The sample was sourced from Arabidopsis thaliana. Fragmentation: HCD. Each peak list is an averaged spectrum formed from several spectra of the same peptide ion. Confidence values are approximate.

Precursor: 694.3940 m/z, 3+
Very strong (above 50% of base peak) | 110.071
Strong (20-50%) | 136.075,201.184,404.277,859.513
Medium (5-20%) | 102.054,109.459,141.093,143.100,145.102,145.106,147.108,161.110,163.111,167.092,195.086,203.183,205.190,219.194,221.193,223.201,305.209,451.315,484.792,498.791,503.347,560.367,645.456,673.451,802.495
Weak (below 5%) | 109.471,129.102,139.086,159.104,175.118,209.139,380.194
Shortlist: {"(+304.21)-VVGLEGHVMEQFK(+304.21)": "99%"}
PTMs: an iTRAQ 8-plex tag on the N-terminus and an iTRAQ 8-plex tag on K13
Backbone bonds with an ion: 8 of 12
Labelled peaks: {"102.05": "imm. E", "110.07": "imm. H", "167.09": "GH-CO internal", "195.09": "GH internal", "305.21": "tag ion", "404.28": "b1", "451.32": "y1", "498.79": "b7++", "503.35": "b2", "560.37": "b3", "645.46": "a4", "673.45": "b4", "802.50": "b5", "859.51": "b6"}